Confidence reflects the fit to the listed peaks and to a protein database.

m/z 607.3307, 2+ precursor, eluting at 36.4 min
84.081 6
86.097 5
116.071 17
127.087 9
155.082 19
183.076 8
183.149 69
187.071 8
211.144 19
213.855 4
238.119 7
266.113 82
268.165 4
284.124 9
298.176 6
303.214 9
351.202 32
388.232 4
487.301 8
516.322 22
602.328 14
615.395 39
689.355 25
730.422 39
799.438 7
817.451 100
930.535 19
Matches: {"EGPLSDVNVRK": "near certain, 99%"}
Modifications: none
Chemical formula: C51H88N16O18
Mass error: +0.5 ppm
Intensity explained: 80%
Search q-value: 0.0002
Measured neutral mass: 1212.647 Da
Peaks accounted for: 84.081: imm(K-NH3), 86.097: imm(L/I), 127.087: internal GP-CO, 155.082: internal GP, 183.149: internal PL-CO, 187.071: b2, 211.144: internal PL, 266.113: b3-H2O, 268.165: internal GPL, 284.124: b3, 298.176: internal PLS, 303.214: y2, 516.322: y4, 615.395: y5, 730.422: y6, 799.438: y7-H2O, 817.451: y7, 930.535: y8

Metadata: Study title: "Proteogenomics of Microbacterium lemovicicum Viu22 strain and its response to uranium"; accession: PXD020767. Biological source: Microbacterium sp. LEw-1055. The sample: strain: Viu22. Digest: trypsin. Instrument | Q Exactive HF.